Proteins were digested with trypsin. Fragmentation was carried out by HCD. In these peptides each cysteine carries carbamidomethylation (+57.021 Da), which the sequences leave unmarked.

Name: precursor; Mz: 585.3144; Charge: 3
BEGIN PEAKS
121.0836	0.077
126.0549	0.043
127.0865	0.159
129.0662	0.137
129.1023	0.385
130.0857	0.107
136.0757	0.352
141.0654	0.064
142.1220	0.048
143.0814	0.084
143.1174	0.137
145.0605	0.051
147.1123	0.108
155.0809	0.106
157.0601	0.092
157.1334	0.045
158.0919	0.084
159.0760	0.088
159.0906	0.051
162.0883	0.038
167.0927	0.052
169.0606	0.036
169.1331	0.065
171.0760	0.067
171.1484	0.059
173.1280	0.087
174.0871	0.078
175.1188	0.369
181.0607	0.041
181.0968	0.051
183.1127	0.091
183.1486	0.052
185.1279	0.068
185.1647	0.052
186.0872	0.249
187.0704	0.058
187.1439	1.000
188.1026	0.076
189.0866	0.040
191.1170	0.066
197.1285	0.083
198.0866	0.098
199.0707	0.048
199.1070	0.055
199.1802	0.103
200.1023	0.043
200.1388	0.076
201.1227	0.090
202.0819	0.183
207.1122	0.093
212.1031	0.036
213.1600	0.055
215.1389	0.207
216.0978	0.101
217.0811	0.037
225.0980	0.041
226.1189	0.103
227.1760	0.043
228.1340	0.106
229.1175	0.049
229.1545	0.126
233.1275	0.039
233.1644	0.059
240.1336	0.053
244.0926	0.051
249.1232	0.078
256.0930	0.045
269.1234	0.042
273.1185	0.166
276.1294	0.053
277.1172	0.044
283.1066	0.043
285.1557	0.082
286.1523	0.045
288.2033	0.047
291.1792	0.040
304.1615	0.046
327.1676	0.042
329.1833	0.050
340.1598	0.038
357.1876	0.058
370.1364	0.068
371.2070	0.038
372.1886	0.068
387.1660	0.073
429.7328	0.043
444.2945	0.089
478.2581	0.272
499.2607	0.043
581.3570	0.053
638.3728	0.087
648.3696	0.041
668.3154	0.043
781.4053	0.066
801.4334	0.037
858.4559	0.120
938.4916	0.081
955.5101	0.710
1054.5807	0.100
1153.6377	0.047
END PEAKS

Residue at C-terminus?
R, arginine.

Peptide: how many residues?
The peptide has 17 residues.

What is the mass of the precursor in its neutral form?
The value is 1752.921 Da, the product of (m/z − 1.00728) and 3.

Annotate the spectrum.
136.0757 (immonium Y) | 158.0919 (y(1)-NH3) | 175.1188 (y(1)) | 187.1439 (a(2)) | 197.1285 (b(2)-H2O) | 215.1389 (b(2)) | 273.1185 (internal SGQ) | 285.1557 (internal GQV) | 288.2033 (y(2)) | 291.1792 (y(5) 2+) | 329.1833 (b(3)) | 372.1886 (internal LNSG) | 429.7328 (y(8) 2+) | 444.2945 (y(4)) | 478.2581 (y(9) 2+) | 581.3570 (y(5)) | 638.3728 (y(6)) | 801.4334 (y(7)) | 858.4559 (y(8)) | 938.4916 (y(9)-NH3) | 955.5101 (y(9)) | 1054.5807 (y(10)) | 1153.6377 (y(11))

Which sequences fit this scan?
{"TLNSGQVVPGYGHGVLR": "very high, 99%"}

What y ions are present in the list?
y1, y2, y4, y5, y6, y7, y8, y9, y10 and y11.

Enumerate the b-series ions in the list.
b2 and b3.

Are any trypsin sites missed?
Count: 0.